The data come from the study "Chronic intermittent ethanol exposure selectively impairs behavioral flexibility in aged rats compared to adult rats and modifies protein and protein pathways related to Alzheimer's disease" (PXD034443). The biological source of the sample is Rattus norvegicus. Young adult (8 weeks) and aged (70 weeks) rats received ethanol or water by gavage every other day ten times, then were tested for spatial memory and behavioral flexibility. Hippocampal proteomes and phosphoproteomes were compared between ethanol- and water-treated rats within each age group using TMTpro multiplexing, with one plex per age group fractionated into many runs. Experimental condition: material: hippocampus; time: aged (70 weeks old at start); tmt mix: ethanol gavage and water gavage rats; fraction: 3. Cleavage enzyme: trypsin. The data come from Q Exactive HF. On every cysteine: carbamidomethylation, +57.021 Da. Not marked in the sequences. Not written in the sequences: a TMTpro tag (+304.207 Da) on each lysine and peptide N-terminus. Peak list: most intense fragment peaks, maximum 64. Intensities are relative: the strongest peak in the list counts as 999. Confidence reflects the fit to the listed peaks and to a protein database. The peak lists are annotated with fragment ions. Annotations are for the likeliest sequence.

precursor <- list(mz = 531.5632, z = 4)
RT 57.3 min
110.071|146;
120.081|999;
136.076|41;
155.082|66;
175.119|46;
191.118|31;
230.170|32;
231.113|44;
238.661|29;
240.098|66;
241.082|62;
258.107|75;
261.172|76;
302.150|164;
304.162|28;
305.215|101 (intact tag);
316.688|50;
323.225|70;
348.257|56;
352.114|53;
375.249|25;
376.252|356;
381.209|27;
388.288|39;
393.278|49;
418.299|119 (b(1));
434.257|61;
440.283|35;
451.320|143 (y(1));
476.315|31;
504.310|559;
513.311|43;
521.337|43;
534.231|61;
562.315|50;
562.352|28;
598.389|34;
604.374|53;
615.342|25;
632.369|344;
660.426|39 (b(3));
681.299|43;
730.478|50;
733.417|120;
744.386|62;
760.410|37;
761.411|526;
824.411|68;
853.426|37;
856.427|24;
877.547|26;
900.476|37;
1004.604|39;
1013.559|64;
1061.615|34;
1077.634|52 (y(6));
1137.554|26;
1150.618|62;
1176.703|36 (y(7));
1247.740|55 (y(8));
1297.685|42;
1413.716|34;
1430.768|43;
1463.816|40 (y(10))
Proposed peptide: LLESEAVNENLRK - 90%
PTMs: only the fixed ones; Monoisotopic mass: 2122.2243 Da; Error: -0.3 ppm; Matched intensity: 10%; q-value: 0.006; Measured neutral mass: 2122.224 Da; Order taken from the database: L2-E3, S4-E5, N8-R12